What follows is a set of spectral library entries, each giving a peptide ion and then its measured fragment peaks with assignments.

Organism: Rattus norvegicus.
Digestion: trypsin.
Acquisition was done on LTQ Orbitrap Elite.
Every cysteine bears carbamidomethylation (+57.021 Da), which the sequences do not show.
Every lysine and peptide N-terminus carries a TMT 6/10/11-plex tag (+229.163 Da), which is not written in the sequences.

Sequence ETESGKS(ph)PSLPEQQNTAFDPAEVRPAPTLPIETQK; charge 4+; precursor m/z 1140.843
1976.141 = 6 [y16]
1652.375 = 6 [y28(2+)]
1503.792 = 14 [y25(2+)]
1456.808 = 8 [b10-H3PO4]
1435.754 = 7
1430.414 = 4
1423.833 = 7 [y11]
1391.244 = 5
1326.714 = 4 [y22(2+)]
1262.686 = 6 [y21(2+)]
1244.125 = 10 [b19-H3PO4(2+)]
1235.613 = 5
1205.664 = 5 [y20(2+)]
1159.637 = 8 [b7-H3PO4]
1155.139 = 6 [y19(2+)]
1142.562 = 6
1136.839 = 9 [precursor-NH3(4+) M+1]
1136.589 = 8 [precursor-NH3(4+)]
1136.349 = 4 [precursor-H2O(4+)]
1121.353 = 21
1121.104 = 14
1120.856 = 6
1119.623 = 7 [y18(2+)]
1116.850 = 74 [precursor-H3PO4(4+) M+2]
1116.600 = 62 [precursor-H3PO4(4+) M+1]
1116.351 = 32 [precursor-H3PO4(4+)]
1113.579 = 4
1112.595 = 22
1112.347 = 19
1112.095 = 12
1111.847 = 5
1105.589 = 5
1046.089 = 6 [y17(2+)]
1031.442 = 7
1027.035 = 4 [b15-H3PO4(2+)]
988.573 = 100 [y16(2+)]
980.065 = 4 [y16-NH3(2+)]
944.562 = 14 [y6]
905.983 = 4 [b13-H3PO4(2+)]
841.955 = 4 [b12-H3PO4(2+)]
840.007 = 18 [y13(2+)]
777.892 = 5 [b10(2+)]
768.889 = 10 [b10-H2O(2+)]
763.898 = 6
737.910 = 6
734.425 = 6 [y4]
728.906 = 15 [b10-H3PO4(2+)]
719.900 = 8
714.909 = 10
712.347 = 9 [b9-H2O(2+)]
681.370 = 4
672.365 = 8 [b9-H3PO4(2+)]
663.356 = 4
629.310 = 4 [b7(2+)]
605.382 = 9 [y3]
589.326 = 5
580.322 = 53 [b7-H3PO4(2+)]
579.820 = 5
545.811 = 8 [b6(2+)]
504.336 = 4 [y2]
376.276 = 10 [y1]
359.213 = 10 [b1]
355.161 = 5 [internal-PEQ]
230.170 = 24 [tag ion]
Assignment confidence: 95%

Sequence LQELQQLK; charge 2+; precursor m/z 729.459
1303.828 = 17
1302.796 = 22
1302.019 = 5
1301.818 = 17
1300.787 = 23
1299.815 = 9
1151.164 = 5
1115.683 = 8 [y7]
1098.652 = 6 [y7-NH3]
969.577 = 13 [y6-H2O]
858.572 = 9 [y5]
841.511 = 12 [b5]
820.489 = 4
772.491 = 6
745.485 = 11 [y4]
720.960 = 7
713.447 = 11 [b4]
685.491 = 5
659.402 = 6
617.417 = 15 [y3]
614.413 = 6
600.354 = 18 [b3]
586.417 = 6
572.366 = 7 [a3]
546.313 = 4
546.051 = 4
541.350 = 11
501.327 = 8
489.362 = 10 [y2]
471.311 = 14 [b2]
447.315 = 7
444.566 = 27
430.289 = 6
429.090 = 9
414.294 = 7
376.276 = 36 [y1]
358.230 = 9
343.254 = 24 [b1]
329.240 = 7
315.259 = 12 [a1]
301.208 = 6
262.151 = 11
248.181 = 9
230.170 = 100 [tag ion]
188.160 = 6
176.160 = 8
175.157 = 8
175.119 = 11
173.150 = 8
162.247 = 4
136.076 = 5
120.081 = 6
110.071 = 12
109.449 = 3
102.148 = 6
102.114 = 6
102.080 = 4
102.063 = 4
Assignment confidence: 99%

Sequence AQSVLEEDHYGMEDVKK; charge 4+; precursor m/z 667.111
1271.672 = 6
1270.673 = 6
1109.613 = 9
1107.610 = 9
1101.562 = 56 [b8]
1100.560 = 4
1026.531 = 5
986.534 = 11 [b7]
969.492 = 4 [y12(2+)]
917.410 = 4 [b14(2+)]
904.967 = 4 [y11(2+)]
870.563 = 4
857.493 = 20 [b6]
840.446 = 5 [y10(2+)]
836.768 = 6
832.600 = 4 [y3]
782.931 = 11 [y9(2+)]
750.454 = 8
741.122 = 4
733.536 = 4 [y2]
729.857 = 8 [b11(2+)]
728.450 = 24 [b5]
714.402 = 67 [y8(2+)]
713.902 = 6
701.851 = 4 [b10(2+) M+1]
701.346 = 4 [b10(2+)]
685.413 = 6
662.856 = 5 [precursor-NH3(4+)]
662.605 = 7 [precursor-H2O(4+)]
633.716 = 5
632.870 = 95 [y7(2+)]
632.367 = 6
619.814 = 17 [b9(2+)]
615.366 = 42 [b4]
605.817 = 15
604.360 = 10 [y6(2+)]
599.372 = 5
587.372 = 11 [a4]
581.032 = 4
538.839 = 9 [y5(2+)]
522.290 = 10 [y9(3+)]
516.298 = 31 [b3]
498.286 = 5 [b3-H2O]
474.317 = 7 [y4(2+)]
473.329 = 6
429.267 = 11 [b2]
416.805 = 28 [y3(2+)]
382.135 = 5 [internal-EDH]
376.276 = 17 [y1]
367.271 = 4 [y2(2+)]
301.207 = 7 [b1]
301.129 = 7 [internal-HY]
300.190 = 4 [internal-SVL]
273.212 = 4 [a1]
273.135 = 7 [internal-HY-CO]
253.093 = 10 [internal-DH]
243.134 = 6 [internal-LE]
230.170 = 38 [tag ion]
225.098 = 8 [internal-DH-CO]
176.160 = 4
136.076 = 7 [imm. Y]
110.071 = 100 [imm. H]
102.055 = 15 [imm. E]
101.071 = 4 [imm. Q]
Assignment confidence: 99%

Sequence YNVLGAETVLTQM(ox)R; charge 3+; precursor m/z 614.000
1077.597 = 10
1059.586 = 15
1057.583 = 12
976.543 = 12
929.520 = 9
928.450 = 9
880.428 = 8
866.459 = 7
864.461 = 14 [y7]
848.502 = 9
847.487 = 39 [b6]
800.464 = 27 [y7-CH4SO]
776.449 = 68 [b5]
763.420 = 10 [y6]
719.428 = 34 [b4]
715.438 = 7
699.417 = 22 [y6-CH4SO]
664.345 = 36 [y5]
606.344 = 100 [b3]
605.351 = 9
600.346 = 62 [y5-CH4SO]
582.338 = 7
578.350 = 31 [a3]
551.261 = 38 [y4]
550.345 = 7
542.353 = 7
507.277 = 63 [b2]
489.365 = 9
487.263 = 38 [y4-CH4SO]
440.713 = 11
429.089 = 12
393.236 = 17 [b1]
388.729 = 15
376.276 = 31
367.229 = 38
360.218 = 12
357.067 = 15
356.070 = 11
352.199 = 7
339.235 = 11
311.686 = 8
284.124 = 8
258.155 = 9 [y2-CH4SO]
258.108 = 7 [internal-GAE]
256.144 = 8
251.102 = 9
248.181 = 25
230.170 = 75 [tag ion]
223.108 = 9
213.087 = 17
201.123 = 10 [internal-TV]
201.087 = 9 [internal-AE]
197.128 = 10
195.076 = 9
185.092 = 9
175.119 = 27 [y1]
173.128 = 23 [internal-TV-CO]
159.091 = 13
136.076 = 33 [imm. Y]
120.081 = 20
110.071 = 19
102.107 = 8
102.055 = 18 [imm. E]
101.071 = 9 [imm. Q]
Assignment confidence: 99%